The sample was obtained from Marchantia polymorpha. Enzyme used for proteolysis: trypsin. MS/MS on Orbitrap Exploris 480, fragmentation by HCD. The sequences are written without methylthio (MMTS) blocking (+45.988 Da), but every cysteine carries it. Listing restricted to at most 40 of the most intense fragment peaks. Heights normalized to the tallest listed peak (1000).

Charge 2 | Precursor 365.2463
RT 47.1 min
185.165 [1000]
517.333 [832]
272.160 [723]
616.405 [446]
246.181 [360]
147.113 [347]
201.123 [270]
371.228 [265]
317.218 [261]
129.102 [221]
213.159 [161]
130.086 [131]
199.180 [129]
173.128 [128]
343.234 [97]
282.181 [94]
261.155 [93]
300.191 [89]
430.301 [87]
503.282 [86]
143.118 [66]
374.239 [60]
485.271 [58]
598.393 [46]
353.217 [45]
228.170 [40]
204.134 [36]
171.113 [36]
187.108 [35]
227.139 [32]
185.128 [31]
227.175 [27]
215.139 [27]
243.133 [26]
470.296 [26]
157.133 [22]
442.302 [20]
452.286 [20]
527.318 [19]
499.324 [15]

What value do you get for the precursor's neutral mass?
Result 728.478 Da; calc: (m/z − 1.00728) × 2.

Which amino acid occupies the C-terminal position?
K, lysine.

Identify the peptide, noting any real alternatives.
IVSLAVK (0.99)

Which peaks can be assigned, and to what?
m/z 185.165: a2
m/z 517.333: y5
m/z 272.160: int(SLA)
m/z 616.405: y6
m/z 246.181: y2
m/z 147.113: y1
m/z 201.123: int(SL)
m/z 371.228: int(VSLA)
m/z 317.218: y3
m/z 129.102: y1-H2O
m/z 213.159: b2
m/z 130.086: y1-NH3
m/z 173.128: int(SL-CO)
m/z 282.181: b3-H2O
m/z 300.191: b3
m/z 430.301: y4
m/z 143.118: int(AV-CO)
m/z 598.393: y6-H2O
m/z 228.170: y2-H2O
m/z 171.113: int(AV)
m/z 187.108: int(VS)
m/z 185.128: int(LA)
m/z 157.133: int(LA-CO)
m/z 499.324: y5-H2O

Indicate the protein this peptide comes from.
MSP domain-containing protein (AXG93_1615s1080, A0A176VWD1), residues 157 to 163 (other genes whose proteins hold it: 1).